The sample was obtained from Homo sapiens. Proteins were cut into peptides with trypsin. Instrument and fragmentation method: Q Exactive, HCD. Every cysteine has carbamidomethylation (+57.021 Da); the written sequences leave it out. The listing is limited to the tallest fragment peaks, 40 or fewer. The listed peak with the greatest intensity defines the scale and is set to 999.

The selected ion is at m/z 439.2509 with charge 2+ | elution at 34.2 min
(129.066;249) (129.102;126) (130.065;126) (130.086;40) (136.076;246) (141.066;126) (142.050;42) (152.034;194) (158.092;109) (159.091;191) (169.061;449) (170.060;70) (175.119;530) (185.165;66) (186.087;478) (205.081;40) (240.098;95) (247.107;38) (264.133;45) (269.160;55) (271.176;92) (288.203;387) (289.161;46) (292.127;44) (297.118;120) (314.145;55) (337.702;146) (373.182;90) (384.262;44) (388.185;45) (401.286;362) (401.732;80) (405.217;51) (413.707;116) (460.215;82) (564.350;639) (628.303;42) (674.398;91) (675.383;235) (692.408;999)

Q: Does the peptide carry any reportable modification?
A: No modification to report.

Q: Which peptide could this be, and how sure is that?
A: GQQYLLR
Probability correct: 0.99

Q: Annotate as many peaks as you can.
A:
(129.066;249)[unassigned] (129.102;126)[unassigned] (130.065;126)[unassigned] (130.086;40)[unassigned] (136.076;246)[immonium Y] (141.066;126)[unassigned] (142.050;42)[unassigned] (152.034;194)[unassigned] (158.092;109)[a2] (159.091;191)[unassigned] (169.061;449)[b2-NH3] (170.060;70)[unassigned] (175.119;530)[y1] (185.165;66)[unassigned] (186.087;478)[b2] (205.081;40)[unassigned] (240.098;95)[unassigned] (247.107;38)[unassigned] (264.133;45)[int QY-CO] (269.160;55)[unassigned] (271.176;92)[y2-NH3] (288.203;387)[y2] (289.161;46)[unassigned] (292.127;44)[int QY] (297.118;120)[b3-NH3] (314.145;55)[b3] (337.702;146)[unassigned] (373.182;90)[unassigned] (384.262;44)[y3-NH3] (388.185;45)[unassigned] (401.286;362)[y3] (401.732;80)[unassigned] (405.217;51)[unassigned] (413.707;116)[unassigned] (460.215;82)[unassigned] (564.350;639)[y4] (628.303;42)[unassigned] (674.398;91)[unassigned] (675.383;235)[y5-NH3] (692.408;999)[y5]

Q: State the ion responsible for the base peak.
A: The ion at m/z 692.408 is y5, corresponding to the last 5 residues (QYLLR), charge 1+.

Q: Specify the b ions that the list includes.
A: b2 and b3.

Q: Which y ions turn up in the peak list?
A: y1, y2, y3, y4 and y5.

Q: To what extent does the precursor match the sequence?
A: m/z calculated: 439.2482. Resulting error: +6.3 ppm.